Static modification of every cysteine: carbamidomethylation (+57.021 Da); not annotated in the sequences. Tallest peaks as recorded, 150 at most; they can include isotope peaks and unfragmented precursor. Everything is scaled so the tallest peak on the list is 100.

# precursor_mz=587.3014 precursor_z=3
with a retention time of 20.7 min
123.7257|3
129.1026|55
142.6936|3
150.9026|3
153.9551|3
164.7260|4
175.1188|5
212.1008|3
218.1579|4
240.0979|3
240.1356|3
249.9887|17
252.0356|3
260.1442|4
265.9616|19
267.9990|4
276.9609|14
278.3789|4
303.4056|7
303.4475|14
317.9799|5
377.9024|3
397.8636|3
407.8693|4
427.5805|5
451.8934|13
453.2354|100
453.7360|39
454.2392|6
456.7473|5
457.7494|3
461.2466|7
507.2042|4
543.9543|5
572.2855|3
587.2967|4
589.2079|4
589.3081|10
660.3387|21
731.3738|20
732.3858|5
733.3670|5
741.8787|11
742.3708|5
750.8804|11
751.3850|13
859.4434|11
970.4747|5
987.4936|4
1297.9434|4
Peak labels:
y1 +R	175.1188
y4 +QAS	461.2466
y5 +Q	589.3081
y6 +A	660.3387
y7 +A	731.3738
y8 +Q	859.4434
y9 +Q	987.4936
y13²⁺	750.8804
b2 +MK	260.1442
y5-NH3	572.2855
y9-NH3	970.4747
y13-H2O²⁺	741.8787
y13-NH3²⁺	742.3708
prec³⁺	587.2967
y13²⁺ M+1	751.3850
Rank 1: MKEQQKQQAAQQASR, very high, 99%
PTMs: none
Share of listed intensity explained: 26%
Cleavages seen: 8 of 14
Protein match: Uncharacterized protein (Dvir\GJ16438, B4M7J3)
Organism: Drosophila virilis

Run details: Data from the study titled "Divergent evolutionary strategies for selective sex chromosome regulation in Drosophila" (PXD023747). Species of origin: Drosophila virilis. The digest was prepared with trypsin. Mass spectrometer: Q Exactive HF. Fragmentation method: HCD.